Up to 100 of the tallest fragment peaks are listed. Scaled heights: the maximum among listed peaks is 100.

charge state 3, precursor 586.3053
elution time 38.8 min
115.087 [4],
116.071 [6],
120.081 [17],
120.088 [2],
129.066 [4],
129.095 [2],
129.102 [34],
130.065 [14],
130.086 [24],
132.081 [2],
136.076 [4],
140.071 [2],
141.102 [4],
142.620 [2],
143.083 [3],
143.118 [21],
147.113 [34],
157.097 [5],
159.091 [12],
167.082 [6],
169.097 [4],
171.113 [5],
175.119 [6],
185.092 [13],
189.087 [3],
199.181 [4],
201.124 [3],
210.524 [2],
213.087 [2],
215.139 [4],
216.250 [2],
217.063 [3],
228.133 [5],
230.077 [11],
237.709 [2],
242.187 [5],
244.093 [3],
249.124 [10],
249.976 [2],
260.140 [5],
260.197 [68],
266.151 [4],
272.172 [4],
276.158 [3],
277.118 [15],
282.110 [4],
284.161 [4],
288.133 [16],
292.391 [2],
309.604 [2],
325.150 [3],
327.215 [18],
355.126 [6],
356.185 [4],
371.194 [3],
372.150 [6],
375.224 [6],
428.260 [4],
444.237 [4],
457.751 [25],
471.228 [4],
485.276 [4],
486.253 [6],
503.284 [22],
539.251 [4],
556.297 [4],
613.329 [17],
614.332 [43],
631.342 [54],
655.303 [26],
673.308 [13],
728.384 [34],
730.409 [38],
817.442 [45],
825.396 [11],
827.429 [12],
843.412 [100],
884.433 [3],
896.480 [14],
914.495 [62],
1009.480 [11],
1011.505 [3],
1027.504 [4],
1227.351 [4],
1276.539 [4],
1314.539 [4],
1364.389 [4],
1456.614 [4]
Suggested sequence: IGRTWNDPSVQQDIK
P(correct): 0.99
Calculated monoisotopic mass: 1755.8904 Da; Precursor mass error: +2.1 ppm; Share of listed intensity explained: 76%
Peak assignments: 843.412 [b7+]; 260.197 [y2+]; 914.495 [y8+]; 631.342 [y5+]; 817.442 [y7+]; 730.409 [y6+]; 728.384 [b6+]; 147.113 [y1+]; 129.102 [y1-H2O+]; 655.303 [internal-PSVQQD]; 457.751 [y8++]; 130.086 [y1-NH3+]; 503.284 [y4+]; 143.118 [a2+]; 327.215 [b3+]; 613.329 [y5-H2O+]; 288.133 [internal-TW]; 896.480 [y8-H2O+]; 185.092 [internal-PS]; 159.091 [imm(W)]; 825.396 [b7-H2O+]; 1009.480 [b9-H2O+]; 230.077 [internal-ND]; 486.253 [y4-NH3+]; 167.082 [internal-PS-H2O]; 372.150 [internal-QQD]; 375.224 [y3+]; 260.140 [internal-TW-CO]; 157.097 [internal-PS-CO]; 242.187 [y2-H2O+]; 171.113 [b2+]; 228.133 [internal-VQ]; 1027.504 [b9+]; 428.260 [b4+]; 266.151 [internal-PSV-H2O]; 485.276 [y4-H2O+]; 284.161 [internal-PSV]; 444.237 [internal-RTW]; 356.185 [b6-NH3++]; 1011.505 [y9-H2O+]; 244.093 [internal-QD]; 213.087 [internal-DP]

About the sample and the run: The sample was sourced from Homo sapiens. How were the ions fragmented? By HCD.